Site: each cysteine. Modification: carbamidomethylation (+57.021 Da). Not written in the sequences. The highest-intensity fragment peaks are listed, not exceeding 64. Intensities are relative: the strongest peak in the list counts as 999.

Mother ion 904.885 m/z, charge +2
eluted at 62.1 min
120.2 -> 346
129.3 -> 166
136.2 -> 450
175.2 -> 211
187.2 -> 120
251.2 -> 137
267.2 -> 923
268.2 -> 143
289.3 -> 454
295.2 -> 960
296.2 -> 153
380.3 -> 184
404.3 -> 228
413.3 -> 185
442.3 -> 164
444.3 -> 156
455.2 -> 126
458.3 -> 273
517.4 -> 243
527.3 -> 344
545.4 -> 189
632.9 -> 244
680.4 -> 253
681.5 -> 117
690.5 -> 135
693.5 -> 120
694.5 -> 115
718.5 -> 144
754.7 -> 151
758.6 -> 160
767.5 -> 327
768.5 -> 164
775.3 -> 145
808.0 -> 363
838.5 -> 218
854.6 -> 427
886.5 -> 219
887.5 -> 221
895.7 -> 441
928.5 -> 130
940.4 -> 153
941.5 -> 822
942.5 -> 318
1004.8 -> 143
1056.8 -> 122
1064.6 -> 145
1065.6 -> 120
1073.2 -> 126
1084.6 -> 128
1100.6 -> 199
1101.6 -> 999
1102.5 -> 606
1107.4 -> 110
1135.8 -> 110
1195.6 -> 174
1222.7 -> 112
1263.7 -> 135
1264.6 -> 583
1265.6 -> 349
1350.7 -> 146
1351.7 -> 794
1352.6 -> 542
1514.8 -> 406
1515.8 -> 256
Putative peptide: FFYSYCSSSYLN[+0.9840]NR 95%; else FFYSYCSSSYLNN[+0.9840]R 5%
The doubt is over which residue is modified.
Modified residues: deamidation on N12 | Monoisotopic mass: 1807.7512 Da | Explained intensity: 68% | Backbone bonds with an ion: 12 of 13 | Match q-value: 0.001 | Source protein: Acetyl-coenzyme A carboxylase carboxyl transferase subunit beta, chloroplastic (accD, P56765) | Protein positions: 117-130 | Protein's organism: Arabidopsis thaliana | Neutral mass: 1807.755 Da
Fragment ions, taking the likeliest candidate: 136.2 (immonium Y), 175.2 (y1), 267.2 (a2), 289.3 (y2), 295.2 (b2), 404.3 (y3), 458.3 (b3), 517.4 (y4), 527.3 (b4-H2O), 545.4 (b4), 632.9 (y10^2), 680.4 (y5), 681.5 (y5 iso1), 690.5 (b5-H2O), 767.5 (y6), 768.5 (y6 iso1), 854.6 (y7), 895.7 (p-H2O^2), 941.5 (y8), 942.5 (y8 iso1), 1084.6 (y9-NH3), 1101.6 (y9), 1102.5 (y9 iso1), 1264.6 (y10), 1265.6 (y10 iso1), 1351.7 (y11), 1352.6 (y11 iso1), 1514.8 (y12), 1515.8 (y12 iso1)

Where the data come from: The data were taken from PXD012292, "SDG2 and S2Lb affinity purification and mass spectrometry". The sample was sourced from Arabidopsis thaliana. Affinity purification-mass spectrometry was used to identify proteins interacting with the Arabidopsis histone H3K4 methyltransferase SDG2 and the COMPASS-like subunit S2Lb. Immunoprecipitates from myc-SDG2 and S2Lb-GFP expressing seedlings were compared with wild-type seedling controls across biological replicates. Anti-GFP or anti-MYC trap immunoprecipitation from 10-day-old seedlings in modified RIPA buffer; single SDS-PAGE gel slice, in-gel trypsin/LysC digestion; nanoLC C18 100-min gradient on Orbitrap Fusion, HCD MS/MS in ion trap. Sample details: material: seedlings; time: 10 days old. Proteolysis was carried out with trypsin. Mass spectrometer: Orbitrap Fusion. Fragment tolerance: 0.5 m/z.